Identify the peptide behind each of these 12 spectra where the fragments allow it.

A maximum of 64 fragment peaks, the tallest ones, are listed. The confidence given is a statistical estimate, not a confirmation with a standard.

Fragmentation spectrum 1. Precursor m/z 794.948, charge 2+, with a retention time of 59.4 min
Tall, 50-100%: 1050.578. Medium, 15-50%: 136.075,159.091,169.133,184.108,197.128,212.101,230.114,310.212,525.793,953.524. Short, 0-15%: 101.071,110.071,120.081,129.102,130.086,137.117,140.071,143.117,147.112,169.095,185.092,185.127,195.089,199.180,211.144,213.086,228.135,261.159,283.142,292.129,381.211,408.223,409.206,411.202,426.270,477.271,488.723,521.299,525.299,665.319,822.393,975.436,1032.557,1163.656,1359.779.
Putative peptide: QTPVLPPTITDQIR[Label:13C(6)15N(4)] - 90%
Calculated monoisotopic mass: 1587.8860 Da
Matched intensity: 63%
Bond coverage: 6 of 13
Stretches of unproven order: Q1-T2, P3-V4, P7-D11, Q12-I13
Ion assignments:
m/z 101.071: a(1)
m/z 169.133: internal PV-CO
m/z 185.127: y(1)
m/z 197.128: internal PV
m/z 211.144: internal LP
m/z 212.101: b(2)-H2O
m/z 213.086: b(2)-NH3
m/z 230.114: b(2)
m/z 310.212: internal PVL
m/z 408.223: b(4)-H2O
m/z 409.206: b(4)-NH3
m/z 426.270: y(3)
m/z 477.271: y(8)^2
m/z 521.299: b(5)-H2O
m/z 525.793: y(9)^2
m/z 953.524: y(8)
m/z 1032.557: y(9)-H2O
m/z 1050.578: y(9)
m/z 1163.656: y(10)
m/z 1359.779: y(12)

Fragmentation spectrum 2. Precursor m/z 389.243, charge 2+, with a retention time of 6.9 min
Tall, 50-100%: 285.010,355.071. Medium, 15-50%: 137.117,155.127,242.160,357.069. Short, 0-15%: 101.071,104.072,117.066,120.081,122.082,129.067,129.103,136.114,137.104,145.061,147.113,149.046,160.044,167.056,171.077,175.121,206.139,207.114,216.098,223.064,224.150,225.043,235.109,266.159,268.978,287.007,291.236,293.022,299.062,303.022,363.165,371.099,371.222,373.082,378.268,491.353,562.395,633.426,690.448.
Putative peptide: SGAALSK[Label:13C(6)15N(2)]K[Label:13C(6)15N(2)] - 99%
Calculated monoisotopic mass: 776.4727 Da
Matched intensity: 25%
Bond coverage: 7 of 7
Stretches of unproven order: none
Ion assignments:
m/z 117.066: a(2)
m/z 137.117: y(1)-H2O
m/z 145.061: b(2)
m/z 155.127: y(1)
m/z 216.098: b(3)
m/z 291.236: y(2)
m/z 378.268: y(3)
m/z 491.353: y(4)
m/z 562.395: y(5)
m/z 633.426: y(6)
m/z 690.448: y(7)

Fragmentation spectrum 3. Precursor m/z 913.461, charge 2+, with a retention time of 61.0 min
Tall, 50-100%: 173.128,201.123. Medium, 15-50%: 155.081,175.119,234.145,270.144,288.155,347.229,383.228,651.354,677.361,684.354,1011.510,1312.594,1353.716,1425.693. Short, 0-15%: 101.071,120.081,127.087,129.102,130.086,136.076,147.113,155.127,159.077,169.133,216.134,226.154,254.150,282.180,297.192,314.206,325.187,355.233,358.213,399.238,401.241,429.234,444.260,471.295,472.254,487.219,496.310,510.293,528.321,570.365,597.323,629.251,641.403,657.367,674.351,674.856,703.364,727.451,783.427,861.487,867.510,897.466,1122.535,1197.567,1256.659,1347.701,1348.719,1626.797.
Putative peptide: TVSLLDE[Carbamidomethyl]NNVSSYLSK - 65%; TVSLLD[Carbamidomethyl]ENNVSSYLSK - 25%
Same sequence; the site is what is uncertain.
Ion assignments (top candidate):
m/z 129.102: y(1)-H2O
m/z 130.086: y(1)-NH3
m/z 136.076: Imm-Y
m/z 147.113: y(1)
m/z 173.128: a(2)
m/z 201.123: b(2)
m/z 216.134: y(2)-H2O
m/z 234.145: y(2)
m/z 270.144: b(3)-H2O
m/z 288.155: b(3)
m/z 314.206: internal SLL
m/z 347.229: y(3)
m/z 383.228: b(4)-H2O
m/z 401.241: b(4)
m/z 429.234: internal SLLD
m/z 496.310: b(5)-H2O
m/z 510.293: y(4)
m/z 597.323: y(5)
m/z 684.354: y(6)
m/z 783.427: y(7)
m/z 897.466: y(8)
m/z 1011.510: y(9)
m/z 1197.567: y(10)
m/z 1312.594: y(11)
m/z 1425.693: y(12)

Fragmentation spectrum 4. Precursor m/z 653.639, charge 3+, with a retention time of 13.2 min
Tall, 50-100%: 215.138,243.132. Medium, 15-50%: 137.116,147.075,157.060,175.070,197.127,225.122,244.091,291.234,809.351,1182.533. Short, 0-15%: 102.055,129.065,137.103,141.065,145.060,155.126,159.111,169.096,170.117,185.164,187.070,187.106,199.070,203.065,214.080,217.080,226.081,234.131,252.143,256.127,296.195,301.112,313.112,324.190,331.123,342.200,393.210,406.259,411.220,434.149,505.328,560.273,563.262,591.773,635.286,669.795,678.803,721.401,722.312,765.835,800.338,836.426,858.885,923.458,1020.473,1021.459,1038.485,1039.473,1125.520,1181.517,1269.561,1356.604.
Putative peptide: ELVSSSSSGSDSDSEVDK[Label:13C(6)15N(2)]K[Label:13C(6)15N(2)] - 99%
Calculated monoisotopic mass: 1957.8935 Da
Matched intensity: 78%
Bond coverage: 15 of 18
Stretches of unproven order: E1-L2, S14-E15
Ion assignments:
m/z 102.055: a(1)
m/z 137.116: y(1)-H2O
m/z 145.060: internal SG
m/z 147.075: internal SS-CO
m/z 155.126: y(1)
m/z 157.060: internal SS-H2O
m/z 159.111: internal VS-CO
m/z 169.096: internal VS-H2O
m/z 175.070: internal SS
m/z 187.106: internal VS
m/z 199.070: internal SE-H2O
m/z 203.065: internal SD
m/z 215.138: a(2)
m/z 217.080: internal SE
m/z 225.122: b(2)-H2O
m/z 243.132: b(2)
m/z 252.143: internal DK[Label:13C(6)15N(2)]
m/z 291.234: y(2)
m/z 324.190: b(3)-H2O
m/z 342.200: b(3)
m/z 406.259: y(3)
m/z 411.220: b(4)-H2O
m/z 505.328: y(4)
m/z 563.262: y(10)^2
m/z 591.773: y(11)^2
m/z 635.286: y(12)^2
m/z 669.795: y(13)-H2O^2
m/z 678.803: y(13)^2
m/z 721.401: y(6)
m/z 765.835: y(15)^2
m/z 800.338: y(16)-H2O^2
m/z 809.351: y(16)^2
m/z 836.426: y(7)
m/z 858.885: y(17)^2
m/z 923.458: y(8)
m/z 1020.473: y(9)-H2O
m/z 1021.459: y(9)-NH3
m/z 1038.485: y(9)
m/z 1125.520: y(10)
m/z 1182.533: y(11)
m/z 1269.561: y(12)
m/z 1356.604: y(13)

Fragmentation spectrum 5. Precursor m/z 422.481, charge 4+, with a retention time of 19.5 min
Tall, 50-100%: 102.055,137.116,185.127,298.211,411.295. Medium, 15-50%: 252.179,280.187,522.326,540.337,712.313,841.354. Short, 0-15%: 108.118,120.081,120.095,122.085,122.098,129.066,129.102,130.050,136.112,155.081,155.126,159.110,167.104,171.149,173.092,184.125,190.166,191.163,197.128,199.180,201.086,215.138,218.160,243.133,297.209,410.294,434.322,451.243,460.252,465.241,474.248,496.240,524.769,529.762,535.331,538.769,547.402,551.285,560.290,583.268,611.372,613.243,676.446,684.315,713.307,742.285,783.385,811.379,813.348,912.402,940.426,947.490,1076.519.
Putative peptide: VVDR[Label:13C(6)15N(4)]DSEEAEIIR[Label:13C(6)15N(4)]K[Label:13C(6)15N(2)] - 75%
Ion assignments:
m/z 102.055: Imm-E
m/z 137.116: y(1)-H2O
m/z 155.126: y(1)
m/z 171.149: a(2)
m/z 434.322: y(3)
m/z 547.402: y(4)
m/z 676.446: y(5)
m/z 783.385: a(7)
m/z 811.379: b(7)
m/z 940.426: b(8)

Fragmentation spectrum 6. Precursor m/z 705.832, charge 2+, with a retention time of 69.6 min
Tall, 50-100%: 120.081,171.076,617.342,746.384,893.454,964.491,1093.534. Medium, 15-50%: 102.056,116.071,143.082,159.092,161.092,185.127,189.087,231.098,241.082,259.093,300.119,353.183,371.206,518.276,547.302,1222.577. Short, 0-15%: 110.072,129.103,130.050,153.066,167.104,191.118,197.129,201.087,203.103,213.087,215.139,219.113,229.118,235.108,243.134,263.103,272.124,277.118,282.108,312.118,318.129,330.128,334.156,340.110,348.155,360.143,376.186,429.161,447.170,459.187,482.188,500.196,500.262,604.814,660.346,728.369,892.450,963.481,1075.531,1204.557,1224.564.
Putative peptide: STEEAFEVFWR[Label:13C(6)15N(4)] - 99%
Calculated monoisotopic mass: 1409.6491 Da
Matched intensity: 81%
Bond coverage: 9 of 10
Stretches of unproven order: S1-T2
Ion assignments:
m/z 102.056: Imm-E
m/z 120.081: Imm-F
m/z 159.092: Imm-W
m/z 161.092: a(2)
m/z 171.076: b(2)-H2O
m/z 185.127: y(1)
m/z 189.087: b(2)
m/z 191.118: internal AF-CO
m/z 201.087: internal EA
m/z 203.103: internal TE-CO
m/z 213.087: internal TE-H2O
m/z 219.113: internal AF
m/z 229.118: internal EV
m/z 231.098: internal TE
m/z 241.082: internal EE-H2O
m/z 259.093: internal EE
m/z 277.118: internal FE
m/z 300.119: b(3)-H2O
m/z 312.118: internal EEA-H2O
m/z 318.129: b(3)
m/z 330.128: internal EEA
m/z 334.156: internal FW
m/z 348.155: internal EAF
m/z 360.143: internal TEE
m/z 371.206: y(2)
m/z 376.186: internal FEV
m/z 429.161: b(4)-H2O
m/z 447.170: b(4)
m/z 500.196: b(5)-H2O
m/z 500.262: y(3)-H2O
m/z 518.276: y(3)
m/z 617.342: y(4)
m/z 728.369: y(5)-H2O
m/z 746.384: y(5)
m/z 893.454: y(6)
m/z 964.491: y(7)
m/z 1075.531: y(8)-H2O
m/z 1093.534: y(8)
m/z 1204.557: y(9)-H2O
m/z 1222.577: y(9)

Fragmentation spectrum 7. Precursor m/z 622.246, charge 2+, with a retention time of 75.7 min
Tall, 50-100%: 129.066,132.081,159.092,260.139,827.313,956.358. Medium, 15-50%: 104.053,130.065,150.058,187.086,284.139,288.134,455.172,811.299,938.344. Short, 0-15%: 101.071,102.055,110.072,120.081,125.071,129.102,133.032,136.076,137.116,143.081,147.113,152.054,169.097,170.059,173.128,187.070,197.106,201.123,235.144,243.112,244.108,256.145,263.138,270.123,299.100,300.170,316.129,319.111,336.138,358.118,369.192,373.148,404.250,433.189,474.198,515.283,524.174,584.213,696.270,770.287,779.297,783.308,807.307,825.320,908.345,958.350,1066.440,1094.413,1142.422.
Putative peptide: TWEGWEPWM and a sodium ion in place of a proton (+21.982 Da), position not fixed by the fragments - 90%
Ion assignments:
m/z 102.055: Imm-E
m/z 104.053: Imm-M
m/z 150.058: y(1)
m/z 159.092: Imm-W
m/z 187.070: internal EG
m/z 244.108: internal GW
m/z 256.145: internal PW-CO
m/z 260.139: a(2)
m/z 270.123: b(2)-H2O
m/z 284.139: internal PW
m/z 288.134: b(2)
m/z 316.129: internal WE
m/z 336.138: y(2)
m/z 373.148: internal WEG
m/z 433.189: y(3)
m/z 474.198: b(4)
m/z 524.174: internal EGWE[Cation:Na]
m/z 584.213: y(4)
m/z 770.287: y(5)
m/z 783.308: a(6)
m/z 811.299: b(6)
m/z 827.313: y(6)
m/z 908.345: b(7)
m/z 938.344: y(7)-H2O
m/z 956.358: y(7)
m/z 1142.422: y(8)

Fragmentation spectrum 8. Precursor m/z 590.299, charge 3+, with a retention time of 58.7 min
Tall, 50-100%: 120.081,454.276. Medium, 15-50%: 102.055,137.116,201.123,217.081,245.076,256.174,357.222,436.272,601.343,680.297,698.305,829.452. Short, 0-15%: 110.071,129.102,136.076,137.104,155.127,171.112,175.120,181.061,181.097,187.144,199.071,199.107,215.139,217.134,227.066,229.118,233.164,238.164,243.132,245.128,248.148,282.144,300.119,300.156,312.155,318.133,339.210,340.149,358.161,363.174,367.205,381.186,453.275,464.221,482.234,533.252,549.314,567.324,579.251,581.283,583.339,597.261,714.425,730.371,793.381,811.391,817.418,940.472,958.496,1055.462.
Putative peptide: DEK[Label:13C(6)15N(2)]TDTLEDLFPTTK[Label:13C(6)15N(2)] - 99%
Calculated monoisotopic mass: 1767.8749 Da
Matched intensity: 84%
Bond coverage: 13 of 14
Stretches of unproven order: D1-E2
Ion assignments:
m/z 102.055: Imm-E
m/z 120.081: Imm-F
m/z 137.116: y(1)-H2O
m/z 155.127: y(1)
m/z 171.112: internal PT-CO
m/z 181.097: internal PT-H2O
m/z 187.144: internal TL-CO
m/z 199.107: internal PT
m/z 201.123: internal DL-CO
m/z 215.139: internal TL
m/z 217.081: a(2)
m/z 217.134: internal FP-CO
m/z 227.066: b(2)-H2O
m/z 229.118: internal DL
m/z 238.164: y(2)-H2O
m/z 243.132: internal LE
m/z 245.076: b(2)
m/z 245.128: internal FP
m/z 256.174: y(2)
m/z 282.144: internal PTT-H2O
m/z 300.156: internal PTT
m/z 339.210: y(3)-H2O
m/z 340.149: internal LED-H2O
m/z 357.222: y(3)
m/z 358.161: internal LED
m/z 363.174: b(3)-H2O
m/z 367.205: internal EK[Label:13C(6)15N(2)]T
m/z 381.186: b(3)
m/z 454.276: y(4)
m/z 464.221: b(4)-H2O
m/z 482.234: b(4)
m/z 579.251: b(5)-H2O
m/z 597.261: b(5)
m/z 601.343: y(5)
m/z 680.297: b(6)-H2O
m/z 698.305: b(6)
m/z 714.425: y(6)
m/z 793.381: b(7)-H2O
m/z 811.391: b(7)
m/z 829.452: y(7)
m/z 958.496: y(8)
m/z 1055.462: b(9)

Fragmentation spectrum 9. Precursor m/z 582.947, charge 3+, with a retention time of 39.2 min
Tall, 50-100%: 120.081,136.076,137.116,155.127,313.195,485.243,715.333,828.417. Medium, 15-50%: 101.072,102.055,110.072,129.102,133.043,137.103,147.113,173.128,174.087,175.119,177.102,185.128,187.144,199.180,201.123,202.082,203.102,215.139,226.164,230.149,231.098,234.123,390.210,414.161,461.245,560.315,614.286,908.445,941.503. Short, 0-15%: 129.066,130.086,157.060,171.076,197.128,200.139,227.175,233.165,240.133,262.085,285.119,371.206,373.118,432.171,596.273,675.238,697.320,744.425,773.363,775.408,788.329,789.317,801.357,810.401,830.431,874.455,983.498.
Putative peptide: NSTEC[Carbamidomethyl]TLILTEGDSAK[Label:13C(6)15N(2)] - 99%
Calculated monoisotopic mass: 1745.8233 Da
Matched intensity: 45%
Bond coverage: 10 of 15
Stretches of unproven order: N1-S2, T3-E4, C5-L7, G12-D13
Ion assignments:
m/z 102.055: Imm-E
m/z 133.043: Imm-C(cam)
m/z 137.116: y(1)-H2O
m/z 155.127: y(1)
m/z 174.087: a(2)
m/z 202.082: b(2)
m/z 226.164: y(2)
m/z 234.123: y(5)-H2O^2
m/z 285.119: b(3)-H2O
m/z 313.195: y(3)
m/z 414.161: b(4)-H2O
m/z 432.171: b(4)
m/z 485.243: y(5)
m/z 596.273: y(6)-H2O
m/z 614.286: y(6)
m/z 675.238: b(6)-H2O
m/z 697.320: y(7)-H2O
m/z 715.333: y(7)
m/z 788.329: b(7)-H2O
m/z 810.401: y(8)-H2O
m/z 828.417: y(8)
m/z 941.503: y(9)

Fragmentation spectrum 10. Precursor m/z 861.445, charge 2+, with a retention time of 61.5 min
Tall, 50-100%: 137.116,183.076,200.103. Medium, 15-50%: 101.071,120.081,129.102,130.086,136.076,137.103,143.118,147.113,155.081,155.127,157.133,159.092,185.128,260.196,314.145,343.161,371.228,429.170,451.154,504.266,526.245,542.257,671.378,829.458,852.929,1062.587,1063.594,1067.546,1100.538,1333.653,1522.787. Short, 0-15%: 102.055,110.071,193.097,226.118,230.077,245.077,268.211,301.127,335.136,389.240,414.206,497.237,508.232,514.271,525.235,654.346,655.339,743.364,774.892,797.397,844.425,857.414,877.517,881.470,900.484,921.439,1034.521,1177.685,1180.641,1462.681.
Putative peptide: AQNDLIWNIKDELK with a sodium ion in place of a proton (+21.982 Da) (unlocalised) - 90%
Ion assignments:
m/z 101.071: Imm-Q
m/z 102.055: Imm-E
m/z 129.102: y(1)-H2O
m/z 130.086: y(1)-NH3
m/z 147.113: y(1)
m/z 159.092: Imm-W
m/z 183.076: b(2)-NH3
m/z 200.103: b(2)
m/z 230.077: internal ND
m/z 260.196: y(2)
m/z 301.127: internal WN
m/z 314.145: b(3)
m/z 343.161: internal NDL
m/z 371.228: y(3)-H2O
m/z 389.240: y(3)
m/z 429.170: b(4)
m/z 508.232: y(4)-H2O
m/z 525.235: b(5)-NH3
m/z 526.245: y(4)
m/z 542.257: b(5)
m/z 654.346: y(5)
m/z 655.339: b(6)
m/z 852.929: precursor-NH3^2
m/z 881.470: y(7)
m/z 1067.546: y(8)
m/z 1180.641: y(9)
m/z 1333.653: b(11)
m/z 1462.681: b(12)
m/z 1522.787: y(12)

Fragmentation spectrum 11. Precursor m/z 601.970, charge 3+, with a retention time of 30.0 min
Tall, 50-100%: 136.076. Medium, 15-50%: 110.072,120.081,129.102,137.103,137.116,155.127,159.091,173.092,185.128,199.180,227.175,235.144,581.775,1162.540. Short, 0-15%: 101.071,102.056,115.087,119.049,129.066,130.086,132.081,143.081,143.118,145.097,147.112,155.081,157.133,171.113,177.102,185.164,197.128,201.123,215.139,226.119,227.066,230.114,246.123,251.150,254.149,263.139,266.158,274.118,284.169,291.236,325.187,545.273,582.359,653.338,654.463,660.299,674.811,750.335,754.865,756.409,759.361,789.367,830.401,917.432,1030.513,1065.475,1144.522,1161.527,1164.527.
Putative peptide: ILAASWPQNR[Label:13C(6)15N(4)]EDEEK[Label:13C(6)15N(2)] - 80%
Ion assignments:
m/z 101.071: Imm-Q
m/z 102.056: Imm-E
m/z 137.116: y(1)-H2O
m/z 155.127: y(1)
m/z 159.091: Imm-W
m/z 199.180: a(2)
m/z 227.175: b(2)
m/z 230.114: internal AAS
m/z 266.158: y(2)-H2O
m/z 284.169: y(2)
m/z 581.775: y(9)^2
m/z 674.811: y(10)^2
m/z 750.335: internal PQNR[Label:13C(6)15N(4)]ED
m/z 789.367: y(13)^2
m/z 1144.522: y(9)-H2O
m/z 1162.540: y(9)

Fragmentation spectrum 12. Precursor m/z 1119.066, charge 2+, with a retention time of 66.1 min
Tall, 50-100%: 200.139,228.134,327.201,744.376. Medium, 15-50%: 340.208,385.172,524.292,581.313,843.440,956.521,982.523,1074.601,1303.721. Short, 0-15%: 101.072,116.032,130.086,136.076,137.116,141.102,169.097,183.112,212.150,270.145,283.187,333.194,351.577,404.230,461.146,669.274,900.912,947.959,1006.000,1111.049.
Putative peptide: NLVQC[Carbamidomethyl]GDFPHLLVYGPSGAGK[Label:13C(6)15N(2)] - 99%
Calculated monoisotopic mass: 2236.1190 Da
Matched intensity: 74%
Bond coverage: 11 of 20
Stretches of unproven order: N1-L2, Q4-F8, P9-L11, P16-S17, G20-K21
Ion assignments:
m/z 101.072: Imm-Q
m/z 136.076: Imm-Y
m/z 137.116: y(1)-H2O
m/z 200.139: a(2)
m/z 212.150: y(2)
m/z 228.134: b(2)
m/z 283.187: y(3)
m/z 327.201: b(3)
m/z 340.208: y(4)
m/z 461.146: internal QC[Carbamidomethyl]GD
m/z 524.292: y(6)
m/z 581.313: y(7)
m/z 744.376: y(8)
m/z 843.440: y(9)
m/z 956.521: y(10)
m/z 1303.721: y(13)

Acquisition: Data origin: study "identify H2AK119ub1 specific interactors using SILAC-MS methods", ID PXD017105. The sample material stems from Homo sapiens. Recorded for this sample: strain: HEK293T; material: nuclear extract pull-down; extract: mononucleosome pull-down, in-gel digest; bait: H2AK119ub1 mononucleosome and unmodified H2A mononucleosome mixed. Protein digestion was performed with trypsin. The spectra come from Q Exactive, and fragmentation was by HCD.